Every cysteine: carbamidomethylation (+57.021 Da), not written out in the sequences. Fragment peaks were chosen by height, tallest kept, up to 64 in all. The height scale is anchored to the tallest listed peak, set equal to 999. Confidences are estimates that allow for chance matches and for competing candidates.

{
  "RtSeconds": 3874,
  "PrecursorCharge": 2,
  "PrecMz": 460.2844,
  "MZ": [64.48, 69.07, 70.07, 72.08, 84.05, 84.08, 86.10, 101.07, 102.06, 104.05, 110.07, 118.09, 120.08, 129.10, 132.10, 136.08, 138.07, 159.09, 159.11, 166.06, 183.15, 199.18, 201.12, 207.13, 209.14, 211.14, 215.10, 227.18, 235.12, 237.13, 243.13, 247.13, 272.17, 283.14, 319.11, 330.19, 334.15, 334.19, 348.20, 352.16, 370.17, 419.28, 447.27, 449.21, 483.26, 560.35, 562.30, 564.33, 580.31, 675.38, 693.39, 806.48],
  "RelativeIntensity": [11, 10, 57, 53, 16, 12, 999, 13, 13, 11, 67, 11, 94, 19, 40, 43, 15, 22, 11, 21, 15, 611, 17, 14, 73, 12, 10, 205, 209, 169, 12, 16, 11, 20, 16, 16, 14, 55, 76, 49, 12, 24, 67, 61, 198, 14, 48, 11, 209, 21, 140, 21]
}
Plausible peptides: {"LILPHVDI": "99%"}
Molecular formula: C44H74N10O11; Calculated mass: 918.5539 Da; Backbone bonds with an ion: 6 of 7; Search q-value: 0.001; Source protein: Isocitrate dehydrogenase [NADP], mitochondrial (IDH2, P48735); Location: 70-77; Taxon: Homo sapiens; Neutral mass: 918.554 Da; Stretches of unproven order: H5-V6
Peaks accounted for: y1 at 132.10, y2 at 247.13, y4 at 483.26, y5 at 580.31, y6 at 693.39, y7 at 806.48, b2 at 227.18, y5-H2O at 562.30, y6-H2O at 675.38, a2 at 199.18, int. LP-CO at 183.15, int. PH-CO at 207.13, int. HV-CO at 209.14, int. LP at 211.14, int. VD at 215.10, int. PH at 235.12, int. HV at 237.13, int. PHV at 334.19, int. LPH at 348.20, int. HVD at 352.16, int. LPHV at 447.27, int. PHVD at 449.21, Imm-P at 70.07, Imm-V at 72.08, Imm-L/I at 86.10, Imm-H at 110.07

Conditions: The sample was taken from Homo sapiens. The sample: material: healthy skin; clinical group: healthy volunteer. Digestion protease: trypsin. Instrument: Q Exactive, HCD.